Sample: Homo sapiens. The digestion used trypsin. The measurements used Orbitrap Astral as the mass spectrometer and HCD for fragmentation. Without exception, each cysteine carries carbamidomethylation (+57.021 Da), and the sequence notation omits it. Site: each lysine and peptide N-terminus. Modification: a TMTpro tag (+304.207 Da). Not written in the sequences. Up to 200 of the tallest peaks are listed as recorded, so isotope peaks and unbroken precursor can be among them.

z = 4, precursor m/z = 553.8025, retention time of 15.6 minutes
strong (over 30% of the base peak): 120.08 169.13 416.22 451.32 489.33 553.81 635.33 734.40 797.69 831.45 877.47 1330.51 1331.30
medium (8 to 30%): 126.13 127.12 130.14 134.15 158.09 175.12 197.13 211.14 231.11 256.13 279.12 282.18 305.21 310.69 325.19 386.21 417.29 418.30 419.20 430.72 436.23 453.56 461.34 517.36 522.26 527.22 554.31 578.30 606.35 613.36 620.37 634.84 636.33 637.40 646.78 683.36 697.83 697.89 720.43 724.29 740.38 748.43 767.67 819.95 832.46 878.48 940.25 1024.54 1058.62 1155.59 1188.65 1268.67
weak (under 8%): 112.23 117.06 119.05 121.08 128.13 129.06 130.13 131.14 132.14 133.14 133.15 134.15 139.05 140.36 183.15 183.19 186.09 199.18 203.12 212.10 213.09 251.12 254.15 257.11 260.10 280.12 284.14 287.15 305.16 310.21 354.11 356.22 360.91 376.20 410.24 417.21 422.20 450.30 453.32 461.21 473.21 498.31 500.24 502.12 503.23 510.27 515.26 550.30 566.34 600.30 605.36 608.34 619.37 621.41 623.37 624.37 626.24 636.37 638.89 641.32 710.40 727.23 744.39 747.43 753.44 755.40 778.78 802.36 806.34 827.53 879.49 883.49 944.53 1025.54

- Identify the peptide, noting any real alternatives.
  LAMQEFMILPVGAANFR
Confidence: 99%

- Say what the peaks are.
  175.12 y1
436.23 y3
578.30 y5
635.33 y6
734.40 y7
831.45 y8
416.22 y8^2+
944.53 y9
1188.65 y11
418.30 b1
489.33 b2
620.37 b3
748.43 b4
877.47 b5
1024.54 b6
1155.59 b7
1268.67 b8
158.09 y1-NH3
305.16 y2-NH3
419.20 y3-NH3
461.34 a2
129.06 internal-GA
186.09 internal-AN
211.14 internal-LP
254.15 internal-PVG
260.10 internal-MQ
279.12 internal-FM
310.21 internal-LPV
325.19 internal-PVGA
120.08 imm. F
305.21 cleaved tag
126.13 tag reporter
127.12 tag reporter
128.13 tag reporter
130.13 tag reporter
130.14 tag reporter
131.14 tag reporter
132.14 tag reporter
133.14 tag reporter
133.15 tag reporter
134.15 tag reporter
134.15 tag reporter
121.08 imm. F isotope
280.12 internal-FM isotope
636.33 y6 isotope
878.48 b5 isotope
1025.54 b6 isotope

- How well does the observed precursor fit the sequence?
  Computed m/z 553.8040, giving -2.7 ppm error.

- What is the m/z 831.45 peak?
  You are looking at y8 at m/z 831.45, which corresponds to the last 8 residues (PVGAANFR), charge 1+.